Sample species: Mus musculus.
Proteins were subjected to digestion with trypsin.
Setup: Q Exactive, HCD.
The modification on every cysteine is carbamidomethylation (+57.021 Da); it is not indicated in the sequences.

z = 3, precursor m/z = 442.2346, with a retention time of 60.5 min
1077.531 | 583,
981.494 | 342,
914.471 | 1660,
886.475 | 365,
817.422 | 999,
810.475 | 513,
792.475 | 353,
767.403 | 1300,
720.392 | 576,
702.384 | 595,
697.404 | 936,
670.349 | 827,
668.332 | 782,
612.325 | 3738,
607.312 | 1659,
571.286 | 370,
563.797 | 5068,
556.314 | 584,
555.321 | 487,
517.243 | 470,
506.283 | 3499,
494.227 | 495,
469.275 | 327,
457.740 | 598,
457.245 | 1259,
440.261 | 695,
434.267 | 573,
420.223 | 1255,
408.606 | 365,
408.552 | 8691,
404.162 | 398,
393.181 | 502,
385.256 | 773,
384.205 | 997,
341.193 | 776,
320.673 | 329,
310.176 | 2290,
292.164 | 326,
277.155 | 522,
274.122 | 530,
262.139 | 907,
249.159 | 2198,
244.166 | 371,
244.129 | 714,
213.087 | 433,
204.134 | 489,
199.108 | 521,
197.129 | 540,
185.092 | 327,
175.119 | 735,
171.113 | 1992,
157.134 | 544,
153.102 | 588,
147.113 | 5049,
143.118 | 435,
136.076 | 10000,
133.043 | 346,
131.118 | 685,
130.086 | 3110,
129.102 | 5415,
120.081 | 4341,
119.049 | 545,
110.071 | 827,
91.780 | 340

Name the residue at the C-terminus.
Lysine, written K.

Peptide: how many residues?
Residues: 11.

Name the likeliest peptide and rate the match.
* TPDGREIVFYK, 99%

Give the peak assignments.
120.081 → F immonium
129.102 → y1-H2O
130.086 → y1-NH3
136.076 → Y immonium
147.113 → y1
171.113 → a2
185.092 → int. PD-CO
199.108 → b2
213.087 → int. PD
292.164 → y2-H2O
310.176 → y2
408.552 → y10^3
457.245 → y3
506.283 → y8^2
556.314 → y4
563.797 → y9^2
612.325 → y10^2
668.332 → int. PDGREI